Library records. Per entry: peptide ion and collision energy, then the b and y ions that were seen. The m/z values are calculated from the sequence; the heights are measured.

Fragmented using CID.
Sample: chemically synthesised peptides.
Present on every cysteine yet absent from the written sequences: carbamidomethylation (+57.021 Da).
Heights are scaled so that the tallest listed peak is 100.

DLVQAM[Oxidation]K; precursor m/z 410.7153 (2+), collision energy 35
m/z: 705.396 height: 2 ion: y6, m/z: 674.318 height: 10 ion: b6, m/z: 592.312 height: 100 ion: y5, m/z: 527.282 height: 4 ion: b5, m/z: 493.244 height: 60 ion: y4, m/z: 456.245 height: 7 ion: b4, m/z: 365.185 height: 26 ion: y3, m/z: 353.202 height: 7 ion: y6^2,
m/z: 328.187 height: 18 ion: b3, m/z: 296.660 height: 13 ion: y5^2, m/z: 294.148 height: 6 ion: y2, m/z: 247.126 height: 1 ion: y4^2, m/z: 229.118 height: 41 ion: b2, m/z: 147.113 height: 5 ion: y1

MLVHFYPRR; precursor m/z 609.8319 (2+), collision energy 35
m/z: 1087.616 height: 1 ion: y8, m/z: 1044.545 height: 95 ion: b8, m/z: 974.532 height: 8 ion: y7, m/z: 888.444 height: 5 ion: b7, m/z: 875.464 height: 25 ion: y6, m/z: 791.391 height: 39 ion: b6, m/z: 738.405 height: 53 ion: y5, m/z: 628.328 height: 40 ion: b5,
m/z: 591.336 height: 83 ion: y4, m/z: 544.312 height: 50 ion: y8^2, m/z: 522.776 height: 14 ion: b8^2, m/z: 487.770 height: 81 ion: y7^2, m/z: 481.259 height: 74 ion: b4, m/z: 438.235 height: 100 ion: y6^2, m/z: 428.273 height: 36 ion: y3, m/z: 396.199 height: 10 ion: b6^2,
m/z: 344.200 height: 8 ion: b3, m/z: 331.220 height: 5 ion: y2, m/z: 296.172 height: 1 ion: y4^2, m/z: 245.132 height: 24 ion: b2, m/z: 241.133 height: 4 ion: b4^2, m/z: 175.119 height: 20 ion: y1

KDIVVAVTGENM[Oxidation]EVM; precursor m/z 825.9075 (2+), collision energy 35
m/z: 1522.713 height: 1 ion: y14, m/z: 1501.757 height: 1 ion: b14, m/z: 1407.686 height: 1 ion: y13, m/z: 1402.688 height: 6 ion: b13, m/z: 1294.602 height: 3 ion: y12, m/z: 1273.646 height: 3 ion: b12, m/z: 1195.533 height: 19 ion: y11, m/z: 1126.610 height: 6 ion: b11,
m/z: 1096.465 height: 39 ion: y10, m/z: 1025.428 height: 21 ion: y9, m/z: 1012.567 height: 8 ion: b10, m/z: 926.359 height: 80 ion: y8, m/z: 883.525 height: 1 ion: b9, m/z: 768.290 height: 4 ion: y6, m/z: 751.382 height: 79 ion: b14^2, m/z: 725.456 height: 100 ion: b7,
m/z: 701.848 height: 67 ion: b13^2, m/z: 639.248 height: 13 ion: y5, m/z: 637.326 height: 5 ion: b12^2, m/z: 626.387 height: 30 ion: b6, m/z: 555.350 height: 46 ion: b5, m/z: 525.205 height: 4 ion: y4, m/z: 456.282 height: 14 ion: b4, m/z: 442.266 height: 3 ion: b9^2,
m/z: 378.169 height: 1 ion: y3, m/z: 363.231 height: 2 ion: b7^2, m/z: 357.213 height: 2 ion: b3, m/z: 244.129 height: 2 ion: b2

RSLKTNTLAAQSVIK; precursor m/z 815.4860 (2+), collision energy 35
m/z: 1483.859 height: 19 ion: b14, m/z: 1473.864 height: 5 ion: y14, m/z: 1370.775 height: 53 ion: b13, m/z: 1273.747 height: 5 ion: y12, m/z: 1271.707 height: 8 ion: b12, m/z: 1184.675 height: 39 ion: b11, m/z: 1145.652 height: 12 ion: y11, m/z: 1056.616 height: 44 ion: b10,
m/z: 1044.605 height: 13 ion: y10, m/z: 985.579 height: 47 ion: b9, m/z: 930.562 height: 7 ion: y9, m/z: 914.542 height: 32 ion: b8, m/z: 829.514 height: 5 ion: y8, m/z: 801.458 height: 17 ion: b7, m/z: 742.433 height: 100 ion: b14^2, m/z: 737.435 height: 37 ion: y14^2,
m/z: 716.430 height: 33 ion: y7, m/z: 700.410 height: 24 ion: b6, m/z: 685.891 height: 50 ion: b13^2, m/z: 645.393 height: 31 ion: y6, m/z: 637.377 height: 10 ion: y12^2, m/z: 636.357 height: 22 ion: b12^2, m/z: 592.841 height: 16 ion: b11^2, m/z: 586.367 height: 18 ion: b5,
m/z: 574.356 height: 48 ion: y5, m/z: 573.330 height: 29 ion: y11^2, m/z: 528.812 height: 12 ion: b10^2, m/z: 493.293 height: 8 ion: b9^2, m/z: 485.319 height: 35 ion: b4, m/z: 465.785 height: 6 ion: y9^2, m/z: 457.775 height: 13 ion: b8^2, m/z: 446.297 height: 28 ion: y4,
m/z: 415.261 height: 5 ion: y8^2, m/z: 401.233 height: 2 ion: b7^2, m/z: 359.265 height: 11 ion: y3, m/z: 357.224 height: 17 ion: b3, m/z: 260.197 height: 11 ion: y2, m/z: 244.140 height: 3 ion: b2

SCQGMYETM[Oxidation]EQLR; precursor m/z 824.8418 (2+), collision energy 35
m/z: 1474.565 height: 10 ion: b12, m/z: 1401.614 height: 9 ion: y11, m/z: 1361.481 height: 7 ion: b11, m/z: 1273.555 height: 38 ion: y10, m/z: 1233.422 height: 5 ion: b10, m/z: 1216.534 height: 12 ion: y9, m/z: 1104.380 height: 8 ion: b9, m/z: 1085.493 height: 83 ion: y8,
m/z: 957.344 height: 6 ion: b8, m/z: 922.430 height: 63 ion: y7, m/z: 856.296 height: 14 ion: b7, m/z: 793.387 height: 68 ion: y6, m/z: 781.326 height: 10 ion: y12^2, m/z: 727.254 height: 14 ion: b6, m/z: 701.310 height: 47 ion: y11^2, m/z: 692.340 height: 100 ion: y5,
m/z: 637.281 height: 1 ion: y10^2, m/z: 564.190 height: 18 ion: b5, m/z: 545.304 height: 22 ion: y4, m/z: 543.250 height: 1 ion: y8^2, m/z: 433.150 height: 5 ion: b4, m/z: 416.262 height: 12 ion: y3, m/z: 397.197 height: 1 ion: y6^2, m/z: 376.129 height: 6 ion: b3,
m/z: 288.203 height: 6 ion: y2, m/z: 248.070 height: 4 ion: b2

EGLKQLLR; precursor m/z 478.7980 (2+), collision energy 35
m/z: 827.546 height: 6 ion: y7, m/z: 782.477 height: 28 ion: b7, m/z: 770.525 height: 4 ion: y6, m/z: 669.393 height: 4 ion: b6, m/z: 657.441 height: 28 ion: y5, m/z: 556.309 height: 14 ion: b5, m/z: 529.346 height: 100 ion: y4, m/z: 428.250 height: 7 ion: b4,
m/z: 414.277 height: 66 ion: y7^2, m/z: 401.287 height: 45 ion: y3, m/z: 391.742 height: 7 ion: b7^2, m/z: 385.766 height: 15 ion: y6^2, m/z: 329.224 height: 17 ion: y5^2, m/z: 300.155 height: 3 ion: b3, m/z: 288.203 height: 23 ion: y2, m/z: 265.176 height: 1 ion: y4^2,
m/z: 187.071 height: 4 ion: b2, m/z: 175.119 height: 34 ion: y1